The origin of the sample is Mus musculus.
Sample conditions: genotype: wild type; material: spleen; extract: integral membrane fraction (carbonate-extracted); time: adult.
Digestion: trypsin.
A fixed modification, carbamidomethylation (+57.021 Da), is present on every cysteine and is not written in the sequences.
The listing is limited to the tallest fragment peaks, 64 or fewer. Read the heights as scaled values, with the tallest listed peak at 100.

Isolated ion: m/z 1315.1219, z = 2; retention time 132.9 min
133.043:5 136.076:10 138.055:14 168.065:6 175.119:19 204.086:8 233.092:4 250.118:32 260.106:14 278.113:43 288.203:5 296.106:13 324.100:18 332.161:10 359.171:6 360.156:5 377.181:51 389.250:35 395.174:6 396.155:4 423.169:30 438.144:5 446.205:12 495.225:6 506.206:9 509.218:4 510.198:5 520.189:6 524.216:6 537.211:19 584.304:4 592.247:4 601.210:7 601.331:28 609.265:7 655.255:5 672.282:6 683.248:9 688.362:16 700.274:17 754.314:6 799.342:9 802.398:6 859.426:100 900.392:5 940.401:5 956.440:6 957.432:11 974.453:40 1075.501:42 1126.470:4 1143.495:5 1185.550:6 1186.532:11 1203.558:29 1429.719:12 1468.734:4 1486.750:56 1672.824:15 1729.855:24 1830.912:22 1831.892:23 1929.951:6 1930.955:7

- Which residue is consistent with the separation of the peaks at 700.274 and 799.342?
  Gap 99.068: valine (V), residue mass 99.068.

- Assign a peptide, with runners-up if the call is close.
  NYVCYVTGWGLLQTN[Deamidated]GNSPDTLR
Chance of being right: 0.99
Other contenders: none found

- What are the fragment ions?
  m/z 133.04: Imm-C(cam)
m/z 136.08: Imm-Y
m/z 175.12: y(1)
m/z 250.12: a(2)
m/z 260.11: b(2)-H2O
m/z 278.11: b(2)
m/z 288.20: y(2)
m/z 296.11: internal CY-CO
m/z 324.10: internal CY
m/z 359.17: b(3)-H2O
m/z 360.16: b(3)-NH3
m/z 377.18: b(3)
m/z 389.25: y(3)
m/z 423.17: internal YVC
m/z 509.22: a(4)
m/z 520.19: b(4)-NH3
m/z 524.22: internal CYVT
m/z 537.21: b(4)
m/z 584.30: y(5)-NH3
m/z 601.33: y(5)
m/z 672.28: a(5)
m/z 683.25: b(5)-NH3
m/z 688.36: y(6)
m/z 700.27: b(5)
m/z 799.34: b(6)
m/z 802.40: y(7)
m/z 859.43: y(8)
m/z 900.39: b(7)
m/z 956.44: y(9)-H2O
m/z 974.45: y(9)
m/z 1075.50: y(10)
m/z 1126.47: b(9)-NH3
m/z 1143.50: b(9)
m/z 1185.55: y(11)-H2O
m/z 1186.53: y(11)-NH3
m/z 1203.56: y(11)
m/z 1429.72: y(13)
m/z 1468.73: y(14)-H2O
m/z 1486.75: y(14)
m/z 1672.82: y(15)
m/z 1729.86: y(16)
m/z 1830.91: y(17)
m/z 1929.95: y(18)
m/z 1930.96: y(18) M+1

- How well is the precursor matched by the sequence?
  The calculated m/z comes out at 1315.1212, for an error of +0.5 ppm.

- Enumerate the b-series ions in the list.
  b2, b3, b4, b5, b6, b7 and b9.

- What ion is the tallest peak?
  m/z 859.426 represents y(8), namely the last 8 residues (GNSPDTLR), charge 1+.

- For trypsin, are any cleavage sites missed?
  None were missed.